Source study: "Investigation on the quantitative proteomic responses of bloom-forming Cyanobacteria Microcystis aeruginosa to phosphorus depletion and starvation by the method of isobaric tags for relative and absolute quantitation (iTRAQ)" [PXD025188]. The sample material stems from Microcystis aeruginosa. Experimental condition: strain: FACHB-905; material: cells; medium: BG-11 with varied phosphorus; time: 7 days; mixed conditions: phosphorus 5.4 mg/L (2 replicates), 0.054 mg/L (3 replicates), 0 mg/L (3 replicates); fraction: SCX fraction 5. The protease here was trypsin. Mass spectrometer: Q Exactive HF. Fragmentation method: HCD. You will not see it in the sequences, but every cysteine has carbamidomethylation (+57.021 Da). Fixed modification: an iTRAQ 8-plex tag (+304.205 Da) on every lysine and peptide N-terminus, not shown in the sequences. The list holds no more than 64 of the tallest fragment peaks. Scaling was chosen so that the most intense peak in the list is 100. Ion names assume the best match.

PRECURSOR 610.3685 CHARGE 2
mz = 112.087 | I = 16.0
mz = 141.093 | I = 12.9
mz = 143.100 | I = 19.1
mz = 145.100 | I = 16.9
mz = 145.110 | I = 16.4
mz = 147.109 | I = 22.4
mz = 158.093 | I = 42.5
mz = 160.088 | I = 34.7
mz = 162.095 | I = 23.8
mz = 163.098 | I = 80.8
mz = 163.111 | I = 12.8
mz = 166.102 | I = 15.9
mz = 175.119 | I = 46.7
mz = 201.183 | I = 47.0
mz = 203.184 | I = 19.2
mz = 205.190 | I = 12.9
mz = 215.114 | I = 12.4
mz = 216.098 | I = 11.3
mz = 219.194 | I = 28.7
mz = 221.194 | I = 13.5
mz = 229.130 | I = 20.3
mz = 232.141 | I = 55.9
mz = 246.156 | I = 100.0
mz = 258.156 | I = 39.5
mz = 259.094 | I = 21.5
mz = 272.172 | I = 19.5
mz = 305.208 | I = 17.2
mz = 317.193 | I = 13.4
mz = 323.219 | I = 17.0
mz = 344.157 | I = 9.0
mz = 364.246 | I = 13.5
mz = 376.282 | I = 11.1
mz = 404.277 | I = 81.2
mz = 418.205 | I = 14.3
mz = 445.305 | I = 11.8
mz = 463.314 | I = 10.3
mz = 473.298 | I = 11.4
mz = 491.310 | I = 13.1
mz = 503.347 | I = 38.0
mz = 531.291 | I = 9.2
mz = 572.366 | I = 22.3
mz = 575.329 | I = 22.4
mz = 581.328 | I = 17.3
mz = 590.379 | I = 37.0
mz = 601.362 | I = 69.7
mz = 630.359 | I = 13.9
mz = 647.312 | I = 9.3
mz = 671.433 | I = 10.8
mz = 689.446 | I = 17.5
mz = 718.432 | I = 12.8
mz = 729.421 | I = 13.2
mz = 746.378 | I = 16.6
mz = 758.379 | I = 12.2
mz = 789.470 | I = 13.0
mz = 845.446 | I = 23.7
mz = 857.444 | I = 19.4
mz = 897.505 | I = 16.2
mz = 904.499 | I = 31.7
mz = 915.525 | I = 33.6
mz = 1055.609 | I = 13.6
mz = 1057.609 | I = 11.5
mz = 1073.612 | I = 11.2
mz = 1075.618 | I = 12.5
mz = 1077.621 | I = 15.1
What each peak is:
m/z 601.362: precursor-H2O++
m/z 232.141: y2
m/z 175.119: y1
m/z 158.093: y1-NH3
m/z 590.379: b3
m/z 572.366: b3-H2O
m/z 689.446: b4
m/z 112.087: imm. R-NH3
m/z 418.205: y4
m/z 630.359: y6
m/z 364.246: a1
m/z 729.421: y7
m/z 491.310: b2
m/z 215.114: y2-NH3
m/z 473.298: b2-H2O
m/z 671.433: b4-H2O
m/z 463.314: a2
m/z 531.291: y5
m/z 344.157: y3-NH3
Best hit: SVVVIGEGR (near certain, 99%)
Modifications: only the fixed ones
Chemical formula: C46[13C]7H94N15[15N]O16
Monoisotopic mass: 1218.7239 Da
Precursor error: -1.2 ppm
Bonds covered: 6 of 8
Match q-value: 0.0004
Protein match: Adenosylhomocysteinase (ahcY, B0JWW0)
Location: 336-344
Organism: Microcystis aeruginosa
Observed mass: 1218.722 Da
Stretches of unproven order: S1-V2, G6-E7